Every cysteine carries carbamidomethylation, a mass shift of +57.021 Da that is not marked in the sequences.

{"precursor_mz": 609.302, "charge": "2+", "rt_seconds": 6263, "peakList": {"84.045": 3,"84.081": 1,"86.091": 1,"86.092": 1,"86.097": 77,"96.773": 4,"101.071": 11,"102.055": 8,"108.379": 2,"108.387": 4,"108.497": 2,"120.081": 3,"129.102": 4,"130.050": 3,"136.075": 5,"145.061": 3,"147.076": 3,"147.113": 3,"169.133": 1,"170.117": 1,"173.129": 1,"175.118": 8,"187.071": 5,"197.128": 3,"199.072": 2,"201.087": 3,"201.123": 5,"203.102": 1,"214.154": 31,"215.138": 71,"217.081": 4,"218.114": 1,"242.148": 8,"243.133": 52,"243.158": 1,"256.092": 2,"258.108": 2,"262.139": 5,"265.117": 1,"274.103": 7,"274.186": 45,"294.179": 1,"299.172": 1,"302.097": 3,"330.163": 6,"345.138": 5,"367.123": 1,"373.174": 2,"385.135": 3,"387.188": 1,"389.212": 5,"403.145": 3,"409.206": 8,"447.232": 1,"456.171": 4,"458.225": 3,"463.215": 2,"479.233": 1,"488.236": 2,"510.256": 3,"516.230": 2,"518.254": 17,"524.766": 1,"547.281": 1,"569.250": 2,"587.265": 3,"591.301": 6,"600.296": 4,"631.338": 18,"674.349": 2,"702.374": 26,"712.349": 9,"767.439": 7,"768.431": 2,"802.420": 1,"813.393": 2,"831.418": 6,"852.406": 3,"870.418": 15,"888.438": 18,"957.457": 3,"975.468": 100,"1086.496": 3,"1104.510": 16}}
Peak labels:
84.05  immonium E-H2O
86.10  immonium L/I
102.06  immonium E
145.06  SG internal
175.12  y1+
187.07  GE internal
199.07  ES-H2O internal
201.09  EA internal
215.14  a2+
217.08  ES internal
243.13  b2+
256.09  ESG-H2O internal
258.11  GEA internal
274.10  ESG internal
274.19  y2+
330.16  b3+
345.14  SGEA internal
387.19  b4+
389.21  y3+
403.15  ESGE internal
479.23  y9-H2O++
488.24  y9++
516.23  b5+
518.25  y4+
569.25  b6-H2O+
587.27  b6+
600.30  precursor-H2O++
631.34  y5+
702.37  y6+
831.42  y7+
888.44  y8+
957.46  y9-H2O+
975.47  y9+
1086.50  y10-H2O+
1104.51  y10+
Proposed sequence: IESGEAIEDVR
Estimated confidence: very strong
Next best: none in contention
Modifications: none
Share of listed intensity explained: 74%
Cleavages seen: 10 of 10
Neutral mass: 1216.589 Da
Order not shown by the fragments: none

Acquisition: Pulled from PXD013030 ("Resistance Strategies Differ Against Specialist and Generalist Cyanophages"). Experimental condition: organism: Synechococcus; treatment: cyanophage infection. The enzyme used for digestion was trypsin. The instrument was Q Exactive, and the fragmentation method was HCD.